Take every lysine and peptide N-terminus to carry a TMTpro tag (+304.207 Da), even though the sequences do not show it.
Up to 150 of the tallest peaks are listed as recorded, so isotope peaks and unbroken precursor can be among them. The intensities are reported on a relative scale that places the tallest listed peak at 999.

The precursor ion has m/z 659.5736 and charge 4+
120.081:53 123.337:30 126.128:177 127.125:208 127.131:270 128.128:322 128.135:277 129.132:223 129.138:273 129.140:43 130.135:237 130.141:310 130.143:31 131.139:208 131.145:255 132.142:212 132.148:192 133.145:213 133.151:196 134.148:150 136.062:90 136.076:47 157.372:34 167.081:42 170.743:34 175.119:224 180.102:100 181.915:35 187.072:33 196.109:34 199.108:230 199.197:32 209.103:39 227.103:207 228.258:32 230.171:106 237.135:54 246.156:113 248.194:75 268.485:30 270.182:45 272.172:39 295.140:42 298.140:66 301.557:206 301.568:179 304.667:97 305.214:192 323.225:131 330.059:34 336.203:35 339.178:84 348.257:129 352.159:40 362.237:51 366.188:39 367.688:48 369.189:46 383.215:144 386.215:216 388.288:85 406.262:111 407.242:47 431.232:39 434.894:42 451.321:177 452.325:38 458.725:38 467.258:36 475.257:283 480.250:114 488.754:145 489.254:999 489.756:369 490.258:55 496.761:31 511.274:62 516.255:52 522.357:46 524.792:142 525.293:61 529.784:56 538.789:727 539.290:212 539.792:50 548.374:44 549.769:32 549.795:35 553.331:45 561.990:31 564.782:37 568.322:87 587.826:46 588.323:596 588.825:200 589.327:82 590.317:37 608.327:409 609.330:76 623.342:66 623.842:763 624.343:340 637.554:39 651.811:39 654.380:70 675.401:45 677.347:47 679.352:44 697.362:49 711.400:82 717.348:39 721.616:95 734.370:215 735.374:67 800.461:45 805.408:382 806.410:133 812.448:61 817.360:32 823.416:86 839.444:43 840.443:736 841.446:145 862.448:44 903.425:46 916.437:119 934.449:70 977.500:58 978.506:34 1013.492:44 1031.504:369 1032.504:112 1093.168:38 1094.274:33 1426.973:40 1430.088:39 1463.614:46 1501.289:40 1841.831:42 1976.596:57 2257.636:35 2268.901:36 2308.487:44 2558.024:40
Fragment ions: 120.081: F immonium, 126.128: reporter, 127.125: reporter, 127.131: reporter, 128.128: reporter, 128.135: reporter, 129.132: reporter, 129.138: reporter, 129.140: reporter, 130.135: reporter, 130.141: reporter, 130.143: reporter, 131.139: reporter, 131.145: reporter, 132.142: reporter, 132.148: reporter, 133.145: reporter, 133.151: reporter, 134.148: reporter, 175.119: y1, 187.072: internal GE, 199.108: internal PE-CO, 209.103: internal HA, 227.103: internal PE, 237.135: internal HV, 246.156: y2, 270.182: internal VVA, 298.140: internal PEA, 304.667: y5²⁺, 305.214: intact tag, 336.203: internal HVV, 339.178: y6-H3PO4²⁺, 366.188: y3-NH3, 367.688: y7-H3PO4²⁺, 383.215: y3, 406.262: b1, 407.242: internal HVVA, 431.232: internal VALM(+15.99), 480.250: b6-H2O²⁺, 489.254: b6²⁺, 489.756: b6²⁺+i, 490.258: b6²⁺+2i, 511.274: y4, 516.255: y10-H3PO4²⁺, 529.784: b7-H2O²⁺, 538.789: b7²⁺, 539.290: b7²⁺+i, 539.792: b7²⁺+2i, 553.331: b2, 588.323: b8²⁺, 588.825: b8²⁺+i, 589.327: b8²⁺+2i, 608.327: y5, 609.330: y5+i, 623.842: b9²⁺, 624.343: b9²⁺+i, 654.380: b3, 677.347: y6-H3PO4, 711.400: b4, 734.370: y7-H3PO4, 735.374: y7-H3PO4+i, 805.408: y8-H3PO4, 806.410: y8-H3PO4+i, 812.448: a5, 840.443: b5, 841.446: b5+i, 934.449: y9-H3PO4, 977.500: b6, 978.506: b6+i, 1031.504: y10-H3PO4, 1032.504: y10-H3PO4+i
Matches:
  TFTGEHVVALM(+15.99)PEAGS(+79.97)PQHAR: 99%
Modifications: oxidation on M11 and phosphorylation on S16
Molecular formula: C105[13C]7H177N30[15N]2O37PS
Theoretical neutral mass: 2634.2586 Da
Bonds covered: 14 of 20
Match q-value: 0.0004
Taxon: Mus musculus
Observed mass: 2634.265 Da
Order taken from the database: L10-S16

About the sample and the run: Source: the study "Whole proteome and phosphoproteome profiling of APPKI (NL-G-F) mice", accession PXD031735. The biological source of the sample is Mus musculus. Conditions of this sample: material: brain. enzyme=trypsin. Precursors were fragmented using HCD; instrument: Q Exactive HF.